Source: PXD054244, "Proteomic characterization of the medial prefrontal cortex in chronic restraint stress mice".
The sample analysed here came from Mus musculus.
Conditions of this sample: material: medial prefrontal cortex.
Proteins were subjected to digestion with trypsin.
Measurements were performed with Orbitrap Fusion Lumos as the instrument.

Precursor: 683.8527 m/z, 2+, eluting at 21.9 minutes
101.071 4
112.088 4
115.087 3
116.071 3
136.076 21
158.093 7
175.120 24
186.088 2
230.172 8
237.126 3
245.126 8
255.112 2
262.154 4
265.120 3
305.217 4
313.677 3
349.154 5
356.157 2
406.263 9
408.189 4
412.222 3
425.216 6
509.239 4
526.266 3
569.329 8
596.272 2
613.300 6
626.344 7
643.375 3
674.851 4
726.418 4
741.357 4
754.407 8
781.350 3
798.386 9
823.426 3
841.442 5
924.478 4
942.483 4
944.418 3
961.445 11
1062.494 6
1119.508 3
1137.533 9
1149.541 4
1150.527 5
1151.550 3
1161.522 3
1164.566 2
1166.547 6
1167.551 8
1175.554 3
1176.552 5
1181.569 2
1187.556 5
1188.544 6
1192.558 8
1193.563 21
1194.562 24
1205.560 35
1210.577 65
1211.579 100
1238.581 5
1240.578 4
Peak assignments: 175.120 [y1 +R], 262.154 [y2 +S], 425.216 [y3 +Y], 526.266 [y4 +T], 613.300 [y5 +S], 741.357 [y6 +Q], 798.386 [y7 +G], 961.445 [y8 +Y], 406.263 [b1 +[TMTpro]-T], 569.329 [b2 +Y], 626.344 [b3 +G], 754.407 [b4 +Q], 841.442 [b5 +S], 942.483 [b6 +T], 158.093 [y1-NH3], 245.126 [y2-NH3], 408.189 [y3-NH3], 509.239 [y4-NH3], 596.272 [y5-NH3], 781.350 [y7-NH3], 944.418 [y8-NH3], 823.426 [b5-H2O], 924.478 [b6-H2O], 1175.554 [b8-NH3], 726.418 [a4], 674.851 [precursor-H2O²⁺], 349.154 [int YGQ], 101.071 [Q immonium], 112.088 [R-NH3 immonium], 136.076 [Y immonium], 305.217 [cleaved tag], 1176.552 [b8-NH3 isotope]
Candidate: [TMTpro]-TYGQSTYSR, probability 99%
Theoretical neutral mass: 1365.6849 Da | Precursor error: +4.3 ppm | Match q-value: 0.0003 | Neutral mass: 1365.691 Da | Order not shown by the fragments: none